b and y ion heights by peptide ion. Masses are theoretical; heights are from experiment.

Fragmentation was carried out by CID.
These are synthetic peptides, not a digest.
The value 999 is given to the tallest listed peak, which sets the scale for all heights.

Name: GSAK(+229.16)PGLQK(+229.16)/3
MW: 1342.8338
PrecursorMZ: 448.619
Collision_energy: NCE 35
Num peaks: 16
216.0979 10 b3
252.6708 10 y2^2
287.1815 80 b4^2
309.2128 10 y3^2
335.7079 30 b5^2
364.2186 20 b6^2
376.2757 110 y1
386.2499 999 y5^2
420.7607 290 b7^2
484.7899 120 b8^2
504.3343 210 y2
564.8789 30 y6^2
573.3558 370 b4
617.4184 20 y3
674.4398 30 y4
771.4926 110 y5

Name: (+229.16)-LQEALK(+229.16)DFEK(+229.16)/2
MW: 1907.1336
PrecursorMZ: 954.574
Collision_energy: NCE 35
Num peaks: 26
343.2543 70 b1
376.2757 250 y1
471.3128 80 b2
505.3183 50 y2
562.8394 20 y5^2
571.3709 10 b6^2
600.3555 210 b3
619.3815 20 y6^2
628.8843 280 b7^2
652.3867 929 y3
654.9000 190 y7^2
671.3926 170 b4
702.4186 40 b8^2
719.4213 50 y8^2
767.4137 340 y4
783.4506 120 y9^2
784.4766 120 b5
1124.6716 200 y5
1141.7345 170 b6
1237.7556 110 y6
1256.7615 999 b7
1308.7927 210 y7
1403.8298 70 b8
1437.8353 90 y8
1532.8724 230 b9
1565.8939 110 y9

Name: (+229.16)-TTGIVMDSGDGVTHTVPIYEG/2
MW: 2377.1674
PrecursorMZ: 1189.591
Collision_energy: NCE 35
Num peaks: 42
368.1452 29 y3
432.2656 43 b2
489.2870 87 b3
578.2820 463 y5
602.3711 188 b4
644.3144 29 y12^2
677.3505 87 y6
701.4395 246 b5
716.3412 43 y14^2
778.3981 58 y7
800.8956 261 b14^2
832.4800 203 b6
851.4194 521 b15^2
888.9091 72 y17^2
900.9536 391 b16^2
915.4570 72 y8
945.4511 29 y18^2
947.5070 999 b7
949.4800 145 b17^2
973.9619 29 y19^2
1006.0220 362 b18^2
1016.5048 130 y9
1034.5389 116 b8
1087.5537 261 b19^2
1091.5604 58 b9
1115.5731 72 y10
1152.0750 376 b20^2
1172.5946 290 y11
1206.5874 709 b10
1263.6089 116 b11
1287.6216 29 y12
1344.6431 58 y13
1362.6772 348 b12
1431.6750 319 y14
1463.7250 217 b13
1546.7020 43 y15
1600.7838 116 b14
1677.7424 43 y16
1701.8315 116 b15
1776.8109 43 y17
1800.8999 492 b16
1946.9164 14 y19

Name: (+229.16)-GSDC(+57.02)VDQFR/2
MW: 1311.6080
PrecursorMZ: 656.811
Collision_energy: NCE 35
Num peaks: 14
287.1917 10 b1
322.1874 10 y2
374.2237 40 b2
450.2459 769 y3
489.2506 529 b3
565.2729 30 y4
649.2813 80 b4
748.3497 120 b5
824.3719 470 y6
863.3766 999 b6
939.3989 10 y7
991.4352 120 b7
1026.4309 20 y8
1138.5037 70 b8

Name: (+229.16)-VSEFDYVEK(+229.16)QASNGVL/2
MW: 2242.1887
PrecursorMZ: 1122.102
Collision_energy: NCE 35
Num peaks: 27
329.2386 20 b1
416.2707 20 b2
545.3132 80 b3
692.3817 40 b4
778.4241 110 b9^2
807.4086 460 b5
842.4534 240 b10^2
877.9719 300 b11^2
914.4700 30 y14^2
921.4879 150 b12^2
957.9860 10 y15^2
970.4719 120 b6
978.5094 320 b13^2
1007.0201 519 b14^2
1045.6204 140 y8
1056.5543 999 b15^2
1069.5403 110 b7
1174.6630 70 y9
1198.5829 120 b8
1273.7313 40 y10
1436.7947 200 y11
1551.8217 30 y12
1555.8408 40 b9
1683.8994 20 b10
1698.8900 30 y13
1754.9365 10 b11
1914.9646 30 y15

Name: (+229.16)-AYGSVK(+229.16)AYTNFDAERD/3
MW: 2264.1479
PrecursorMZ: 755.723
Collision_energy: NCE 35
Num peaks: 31
290.1459 40 y2
301.2073 50 b1
376.6641 20 y6^2
464.2707 40 b2
490.2256 350 y4
521.2921 20 b3
532.8289 160 b6^2
565.7411 10 y9^2
568.3474 130 b7^2
601.2596 30 y10^2
605.2526 40 y5
608.3242 50 b4
649.8791 180 b8^2
700.4030 100 b9^2
707.3926 90 b5
757.4244 40 b10^2
779.8886 20 y11^2
829.4228 30 y12^2
830.9586 90 b11^2
866.3639 40 y7
872.9388 20 y13^2
888.4720 999 b12^2
901.4495 110 y14^2
923.9906 70 b13^2
967.4116 70 y8
982.9812 170 y15^2
988.5119 230 b14^2
1064.6505 10 b6
1130.4749 40 y9
1135.6876 20 b7
1201.5120 40 y10